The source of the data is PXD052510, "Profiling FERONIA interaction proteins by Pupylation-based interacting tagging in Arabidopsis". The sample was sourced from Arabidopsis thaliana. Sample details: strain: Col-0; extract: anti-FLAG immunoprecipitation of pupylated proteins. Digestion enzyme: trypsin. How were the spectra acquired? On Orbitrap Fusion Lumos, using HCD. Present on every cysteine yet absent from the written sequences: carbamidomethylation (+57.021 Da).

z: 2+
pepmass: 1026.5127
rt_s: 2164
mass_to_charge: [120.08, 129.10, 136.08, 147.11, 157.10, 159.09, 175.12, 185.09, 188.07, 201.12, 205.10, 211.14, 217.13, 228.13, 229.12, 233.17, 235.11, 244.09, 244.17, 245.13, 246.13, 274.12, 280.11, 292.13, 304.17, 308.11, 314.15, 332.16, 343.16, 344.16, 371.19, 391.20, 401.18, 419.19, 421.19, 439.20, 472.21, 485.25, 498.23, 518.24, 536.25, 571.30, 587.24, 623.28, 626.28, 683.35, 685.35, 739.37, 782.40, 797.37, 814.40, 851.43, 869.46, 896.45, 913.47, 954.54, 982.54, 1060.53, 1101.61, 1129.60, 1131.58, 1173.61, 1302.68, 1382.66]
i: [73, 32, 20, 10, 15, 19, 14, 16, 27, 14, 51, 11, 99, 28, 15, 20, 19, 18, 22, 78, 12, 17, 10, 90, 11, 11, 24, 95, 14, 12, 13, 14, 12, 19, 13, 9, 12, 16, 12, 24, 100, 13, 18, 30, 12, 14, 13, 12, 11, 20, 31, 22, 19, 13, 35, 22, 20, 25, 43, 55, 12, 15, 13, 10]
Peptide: VKDVENEVFLQGASPFSW, probability 0.99
Modifications: none
Molecular formula: C95H138N22O29
Monoisotopic mass: 2051.0000 Da
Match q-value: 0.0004
Measured neutral mass: 2051.011 Da
Order taken from the database: V1-E5, Q11-A13
Ion assignments: Imm-F 120.08; Imm-W 159.09; y1 205.10; b2-NH3 211.14; y2-H2O 274.12; y2 292.13; internal SPF-H2O 314.15; internal SPF 332.16; internal VEN 343.16; internal QGAS 344.16; internal SPFS 419.19; y3-H2O 421.19; y3 439.20; y4-H2O 518.24; y4 536.25; b5 571.30; y5 623.28; b6 685.35; b7-NH3 797.37; b7 814.40; b8-NH3 896.45; b8 913.47; b9 1060.53; b10 1173.61